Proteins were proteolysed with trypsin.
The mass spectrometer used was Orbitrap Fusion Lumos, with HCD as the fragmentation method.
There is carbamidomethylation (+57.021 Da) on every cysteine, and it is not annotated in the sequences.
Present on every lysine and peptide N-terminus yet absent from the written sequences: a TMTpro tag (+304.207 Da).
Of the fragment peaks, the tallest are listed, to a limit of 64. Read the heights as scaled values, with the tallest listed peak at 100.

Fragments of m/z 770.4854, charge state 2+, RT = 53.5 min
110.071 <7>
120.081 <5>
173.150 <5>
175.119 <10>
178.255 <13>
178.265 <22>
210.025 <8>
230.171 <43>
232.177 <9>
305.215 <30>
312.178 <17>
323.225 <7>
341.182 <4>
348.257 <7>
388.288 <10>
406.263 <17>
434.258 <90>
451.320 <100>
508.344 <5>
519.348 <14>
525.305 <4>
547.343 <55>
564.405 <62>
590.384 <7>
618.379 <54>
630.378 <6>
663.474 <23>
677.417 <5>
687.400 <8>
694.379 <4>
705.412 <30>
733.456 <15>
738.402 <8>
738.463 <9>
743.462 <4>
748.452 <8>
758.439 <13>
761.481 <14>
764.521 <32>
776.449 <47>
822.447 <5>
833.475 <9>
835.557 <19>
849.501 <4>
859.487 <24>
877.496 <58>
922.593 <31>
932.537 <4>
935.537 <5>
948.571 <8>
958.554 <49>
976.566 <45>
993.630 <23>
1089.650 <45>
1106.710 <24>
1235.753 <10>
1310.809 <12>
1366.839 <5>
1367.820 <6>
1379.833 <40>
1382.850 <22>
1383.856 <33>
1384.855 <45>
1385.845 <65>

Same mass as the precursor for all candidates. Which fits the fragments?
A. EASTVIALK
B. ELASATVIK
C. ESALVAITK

Select B (ELASATVIK). Matched b and y ions per candidate: 6 for A, 16 for B and 6 for C.

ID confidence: near certain, 99%
Fragment ions:
y1: 451.320
y2: 564.405
y3: 663.474
y4: 764.521
y5: 835.557
y6: 922.593
y7: 993.630
y8: 1106.710
b1: 434.258
b2: 547.343
b3: 618.379
b4: 705.412
b5: 776.449
b6: 877.496
b7: 976.566
b8: 1089.650
b4-H2O: 687.400
b5-H2O: 758.439
b6-H2O: 859.487
b7-H2O: 958.554
a1: 406.263
a2: 519.348
a3: 590.384
a4: 677.417
a5: 748.452
a6: 849.501
a7: 948.571
parent-H2O++: 761.481
whole tag: 305.215